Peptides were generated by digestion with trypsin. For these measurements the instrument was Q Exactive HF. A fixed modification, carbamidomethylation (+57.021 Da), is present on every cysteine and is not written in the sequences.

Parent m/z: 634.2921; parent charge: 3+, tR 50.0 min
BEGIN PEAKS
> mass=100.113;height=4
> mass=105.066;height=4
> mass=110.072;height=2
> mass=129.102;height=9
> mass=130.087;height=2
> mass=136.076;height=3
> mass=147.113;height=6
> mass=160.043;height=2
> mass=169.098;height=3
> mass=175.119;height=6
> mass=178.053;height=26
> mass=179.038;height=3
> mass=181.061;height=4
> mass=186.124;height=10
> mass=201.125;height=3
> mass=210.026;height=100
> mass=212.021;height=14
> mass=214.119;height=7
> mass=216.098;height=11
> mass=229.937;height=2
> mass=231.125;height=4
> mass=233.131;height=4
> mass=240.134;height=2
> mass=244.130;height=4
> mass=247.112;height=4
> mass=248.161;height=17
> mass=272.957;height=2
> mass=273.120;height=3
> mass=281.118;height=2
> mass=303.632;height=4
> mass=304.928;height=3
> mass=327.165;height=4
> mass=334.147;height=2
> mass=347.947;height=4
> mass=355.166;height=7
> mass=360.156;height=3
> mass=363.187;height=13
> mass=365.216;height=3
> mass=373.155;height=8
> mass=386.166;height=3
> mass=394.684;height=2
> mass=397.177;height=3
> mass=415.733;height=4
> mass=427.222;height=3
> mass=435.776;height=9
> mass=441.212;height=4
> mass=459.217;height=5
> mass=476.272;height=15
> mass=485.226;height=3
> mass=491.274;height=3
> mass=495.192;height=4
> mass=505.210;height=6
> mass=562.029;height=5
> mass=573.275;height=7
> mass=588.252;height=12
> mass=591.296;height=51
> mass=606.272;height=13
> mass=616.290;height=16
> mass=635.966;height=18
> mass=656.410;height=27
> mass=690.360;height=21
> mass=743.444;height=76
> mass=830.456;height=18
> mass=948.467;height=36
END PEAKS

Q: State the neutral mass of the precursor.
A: Take the m/z, subtract 1.00728, multiply what remains by 3, and you get 1899.854 Da.

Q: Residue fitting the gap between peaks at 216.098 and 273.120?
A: Gap 57.022: glycine (G), residue mass 57.021.

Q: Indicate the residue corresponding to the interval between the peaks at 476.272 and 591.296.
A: It works out to 115.024, which fits aspartate (D) (residue mass 115.027).

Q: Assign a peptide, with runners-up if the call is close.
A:
#1 SQGSVM(ox)VTM(ox)SGNVDIDTK, probability 0.99

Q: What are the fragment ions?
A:
* 147.113 = y1
* 248.161 = y2
* 363.187 = y3
* 476.272 = y4
* 591.296 = y5
* 690.360 = y6
* 948.467 = y9
* 216.098 = b2
* 273.120 = b3
* 360.156 = b4
* 459.217 = b5
* 129.102 = y1-18
* 130.087 = y1-17
* 441.212 = b5-18
* 588.252 = b6-18
* 244.130 = int(GSV)
* 334.147 = int(SVM(ox))
* 386.166 = int(GNVD)
* 495.192 = int(M(ox)VTM(ox))

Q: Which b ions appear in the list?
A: b2, b3, b4 and b5.

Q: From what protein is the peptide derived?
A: Uncharacterized protein (CHLRE_02g115900v5, A0A2K3E3A6), residues 54 to 71 (not unique: other genes encoding it, 2).

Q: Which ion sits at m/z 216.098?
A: It is b2 at m/z 216.098: the first 2 residues (SQ), charge 1+.